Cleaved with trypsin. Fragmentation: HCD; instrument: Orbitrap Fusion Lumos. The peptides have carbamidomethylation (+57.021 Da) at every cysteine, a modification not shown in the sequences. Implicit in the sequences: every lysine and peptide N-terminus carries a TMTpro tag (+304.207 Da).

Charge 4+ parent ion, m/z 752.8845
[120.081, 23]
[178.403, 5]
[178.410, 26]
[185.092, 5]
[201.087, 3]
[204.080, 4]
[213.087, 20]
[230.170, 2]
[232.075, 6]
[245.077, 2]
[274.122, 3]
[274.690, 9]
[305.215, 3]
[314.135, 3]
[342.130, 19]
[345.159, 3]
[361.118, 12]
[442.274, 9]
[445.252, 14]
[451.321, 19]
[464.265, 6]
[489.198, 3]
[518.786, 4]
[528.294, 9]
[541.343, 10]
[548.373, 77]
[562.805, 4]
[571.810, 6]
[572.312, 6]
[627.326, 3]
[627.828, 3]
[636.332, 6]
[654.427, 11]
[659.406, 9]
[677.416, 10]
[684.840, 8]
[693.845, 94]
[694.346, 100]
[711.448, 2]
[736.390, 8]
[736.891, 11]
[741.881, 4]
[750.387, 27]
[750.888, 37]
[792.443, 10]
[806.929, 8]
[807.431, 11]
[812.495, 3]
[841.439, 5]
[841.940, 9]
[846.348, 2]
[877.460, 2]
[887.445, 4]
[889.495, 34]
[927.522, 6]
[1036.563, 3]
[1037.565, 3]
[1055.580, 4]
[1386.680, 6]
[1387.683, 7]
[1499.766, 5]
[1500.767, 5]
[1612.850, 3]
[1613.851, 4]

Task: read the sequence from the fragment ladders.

The precursor, m/z 752.8845 with charge state 4+, has neutral mass 3007.509 Da.

For the y series, read from the C-terminus and start from water plus a proton (19.018):
y1 451.321: +432.303 = K(+304.21)
y2 548.373: +97.052 = P
y3 677.416: +129.043 = E
y4 792.443: +115.027 = D
y5 889.495: +97.052 = P
y6 1036.563: +147.068 = F
Final y -> MH+: 1971.95 = a gap, not read here

From a start of one proton (1.007), the b ions read from the N-terminal end:
b1 442.274: +441.267 = H with the terminal +304.21
b2 541.343: +99.069 = V
b3 654.427: +113.084 = L/I
b4 711.448: +57.021 = G
b5 812.495: +101.047 = T
b6 927.522: +115.027 = D
b7 1055.580: +128.058 = Q
b ion 1386.680: +331.100 = a gap, not read here
b ion 1499.766: +113.086 = L/I
b ion 1612.850: +113.084 = L/I

Across the two ladders, b 1612.850 to the complement of y 1036.563: 360.11 = a gap, not read here

So far the sequence reads HVLGTDQ(331.100 Da)LL(360.11 Da)FPDEPK, with masses in place of the unread parts. Any L could be I.

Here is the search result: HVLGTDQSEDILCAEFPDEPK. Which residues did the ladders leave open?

SED weighs 331.102, for the gap of 331.100.
C[+57.0215]AE weighs 360.110, for the gap of 360.11.
Peptide mass: 3007.509 Da (calculated).

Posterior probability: 99%
Annotated peaks: 120.081 is imm(F); 185.092 is int(PD-CO); 201.087 is int(AE); 204.080 is int(CA-CO); 213.087 is int(PD); 232.075 is int(CA); 245.077 is int(ED); 274.122 is int(LC); 274.690 is y2^2+; 305.215 is tag ion; 342.130 is int(PDE); 345.159 is int(LCA); 361.118 is int(CAE); 442.274 is b1; 445.252 is y5^2+; 451.321 is y1; 464.265 is b6^2+; 489.198 is int(EFPD); 518.786 is y6^2+; 528.294 is b7^2+; 541.343 is b2; 548.373 is y2; 562.805 is b8-H2O^2+; 571.810 is b8^2+; 572.312 is b8^2+ isotope; 627.326 is b9-H2O^2+; 627.828 is b9-H2O^2+ isotope; 636.332 is b9^2+; 654.427 is b3; 659.406 is y3-H2O; 677.416 is y3; 684.840 is b10-H2O^2+; 693.845 is b10^2+; 694.346 is b10^2+ isotope; 711.448 is b4; 750.387 is b11^2+; 750.888 is b11^2+ isotope; 792.443 is y4; 806.929 is b12^2+; 807.431 is b12^2+ isotope; 812.495 is b5; 889.495 is y5; 927.522 is b6; 1036.563 is y6; 1037.565 is b7-H2O; 1055.580 is b7; 1386.680 is b10; 1387.683 is b10 isotope; 1499.766 is b11; 1500.767 is b11 isotope; 1612.850 is b12; 1613.851 is b12 isotope